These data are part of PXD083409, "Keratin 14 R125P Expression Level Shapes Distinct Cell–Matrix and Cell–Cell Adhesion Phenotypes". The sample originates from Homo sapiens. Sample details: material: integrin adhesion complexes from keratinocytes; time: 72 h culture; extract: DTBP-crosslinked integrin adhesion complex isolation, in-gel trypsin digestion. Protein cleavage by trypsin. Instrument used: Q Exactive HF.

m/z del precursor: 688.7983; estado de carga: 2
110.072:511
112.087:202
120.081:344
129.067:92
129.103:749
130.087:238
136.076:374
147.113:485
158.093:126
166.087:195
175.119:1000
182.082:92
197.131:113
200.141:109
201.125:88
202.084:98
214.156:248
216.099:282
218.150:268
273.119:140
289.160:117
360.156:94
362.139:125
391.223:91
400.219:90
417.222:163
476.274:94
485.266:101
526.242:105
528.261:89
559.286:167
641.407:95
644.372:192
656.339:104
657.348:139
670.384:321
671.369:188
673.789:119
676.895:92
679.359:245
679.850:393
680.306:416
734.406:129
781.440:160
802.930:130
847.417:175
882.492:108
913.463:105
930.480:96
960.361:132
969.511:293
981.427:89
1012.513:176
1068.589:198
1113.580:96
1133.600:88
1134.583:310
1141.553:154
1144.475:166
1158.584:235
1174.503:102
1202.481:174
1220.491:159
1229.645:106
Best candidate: SQYEVMAEQNR and a sodium ion in place of a proton (+21.982 Da), position not fixed by the fragments
P(correct): 90%
Source protein: Keratin, type I cytoskeletal 19 (KRT19, P08727)
Taxon: Homo sapiens
Precursor neutral mass: 1375.582 Da
Marked peaks: 112.09 R-17 immonium | 136.08 Y immonium | 158.09 y1-17 | 175.12 y1 | 216.10 b2 | 289.16 y2 | 362.14 b3-17 | 417.22 y3 | 847.42 y7 | 1144.48 y9-17 | 1202.48 b10